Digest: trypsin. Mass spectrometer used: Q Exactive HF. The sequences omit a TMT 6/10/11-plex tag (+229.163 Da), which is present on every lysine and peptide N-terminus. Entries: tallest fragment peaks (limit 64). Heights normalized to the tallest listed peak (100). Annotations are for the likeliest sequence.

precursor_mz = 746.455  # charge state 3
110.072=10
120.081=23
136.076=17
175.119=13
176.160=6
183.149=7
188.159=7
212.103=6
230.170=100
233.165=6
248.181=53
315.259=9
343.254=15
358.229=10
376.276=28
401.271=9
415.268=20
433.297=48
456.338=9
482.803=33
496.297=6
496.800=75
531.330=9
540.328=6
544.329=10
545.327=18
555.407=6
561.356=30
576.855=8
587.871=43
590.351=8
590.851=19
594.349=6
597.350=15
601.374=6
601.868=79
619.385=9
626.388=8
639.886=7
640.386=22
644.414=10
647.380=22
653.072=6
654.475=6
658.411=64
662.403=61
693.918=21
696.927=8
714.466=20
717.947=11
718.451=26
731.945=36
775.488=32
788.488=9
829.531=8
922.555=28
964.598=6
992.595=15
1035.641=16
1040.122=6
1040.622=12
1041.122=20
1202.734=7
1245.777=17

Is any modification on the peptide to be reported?
No, there is none to report.

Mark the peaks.
376.276 y1+, 433.297 y2+, 561.356 y3+, 662.403 y4+, 775.488 y5+, 922.555 y6+, 1035.641 y7+, 1245.777 y9+, 358.229 b1+, 829.531 b3+, 415.268 b3++, 992.595 b4+, 496.800 b4++, 545.327 b5++, 1202.734 b6+, 601.868 b6++, 658.411 b7++, 731.945 b8++, 788.488 b9++, 544.329 y3-NH3+, 964.598 a4+, 120.081 imm F, 136.076 imm Y, 230.170 intact tag

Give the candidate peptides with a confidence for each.
QNKYPILFLTQGK - high

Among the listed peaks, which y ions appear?
y1, y2, y3, y4, y5, y6, y7 and y9.

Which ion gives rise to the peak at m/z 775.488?
m/z 775.488, ion y5+, the last 5 residues (LTQGK), charge 1+.

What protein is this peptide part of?
Glycerophosphocholine phosphodiesterase GPCPD1 (GPCPD1, A0A3Q2ICJ7), residues 516 to 528.